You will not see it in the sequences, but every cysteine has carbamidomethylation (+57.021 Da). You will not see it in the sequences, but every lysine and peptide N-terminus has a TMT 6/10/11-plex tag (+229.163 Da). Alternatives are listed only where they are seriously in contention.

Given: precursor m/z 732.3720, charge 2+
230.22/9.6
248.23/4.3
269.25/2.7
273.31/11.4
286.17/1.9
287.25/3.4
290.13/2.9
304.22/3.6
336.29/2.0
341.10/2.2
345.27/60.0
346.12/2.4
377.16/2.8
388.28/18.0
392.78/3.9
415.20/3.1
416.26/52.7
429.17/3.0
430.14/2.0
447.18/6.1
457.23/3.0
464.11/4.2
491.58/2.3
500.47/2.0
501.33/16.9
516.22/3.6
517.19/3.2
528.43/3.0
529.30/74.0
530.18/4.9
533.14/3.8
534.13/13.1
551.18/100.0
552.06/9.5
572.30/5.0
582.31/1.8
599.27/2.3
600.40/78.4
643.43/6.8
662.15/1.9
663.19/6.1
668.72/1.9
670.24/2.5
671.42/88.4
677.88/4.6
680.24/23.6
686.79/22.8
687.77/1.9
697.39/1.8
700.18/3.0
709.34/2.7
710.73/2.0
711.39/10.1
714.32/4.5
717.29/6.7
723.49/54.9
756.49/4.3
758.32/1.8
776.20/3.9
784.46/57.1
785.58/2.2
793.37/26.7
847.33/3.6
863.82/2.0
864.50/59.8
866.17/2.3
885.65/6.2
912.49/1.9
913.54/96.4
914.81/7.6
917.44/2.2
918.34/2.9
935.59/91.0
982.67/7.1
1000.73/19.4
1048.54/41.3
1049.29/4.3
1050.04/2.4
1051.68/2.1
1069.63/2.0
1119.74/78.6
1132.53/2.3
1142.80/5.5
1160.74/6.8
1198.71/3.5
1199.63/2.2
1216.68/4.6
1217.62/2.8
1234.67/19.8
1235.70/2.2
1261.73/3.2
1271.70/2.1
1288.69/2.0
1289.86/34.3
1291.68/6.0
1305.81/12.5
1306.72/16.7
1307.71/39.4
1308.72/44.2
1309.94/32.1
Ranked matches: {"DALAALESCER": 0.99}
Theoretical neutral mass: 1462.7289 Da
Mass error: +0.4 ppm
Intensity explained: 73%
Backbone bonds with an ion: 9 of 10
Residues whose order the peaks leave open: E10-R11
Peak annotations: y2 304.22 | y3 464.11 | y4 551.18 | y5 680.24 | y6 793.37 | y7 864.50 | y8 935.59 | y9 1048.54 | y10 1119.74 | b1 345.27 | b2 416.26 | b3 529.30 | b4 600.40 | b5 671.42 | b6 784.46 | b7 913.54 | b8 1000.73 | b9 1160.74 | y2-H2O 286.17 | y2-NH3 287.25 | y3-NH3 447.18 | y4-NH3 534.13 | y5-NH3 663.19 | y7-NH3 847.33 | y8-H2O 917.44 | y8-NH3 918.34 | b10-H2O 1271.70 | a2 388.28 | a3 501.33 | a4 572.30 | a5 643.43 | a6 756.49 | precursor-H2O^2+ 723.49 | b3 isotope 530.18 | y4 isotope 552.06 | b6 isotope 785.58

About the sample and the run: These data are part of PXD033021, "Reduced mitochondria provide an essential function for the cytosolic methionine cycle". The origin of the sample is Paratrimastix pyriformis. Recorded for this sample: material: cells; tmt channels: differential centrifugation subcellular fractions (LOPIT). Protein digestion was performed with trypsin. Instrument: Orbitrap Fusion (fragmentation by CID). Fragment m/z values are accurate only to about 0.5.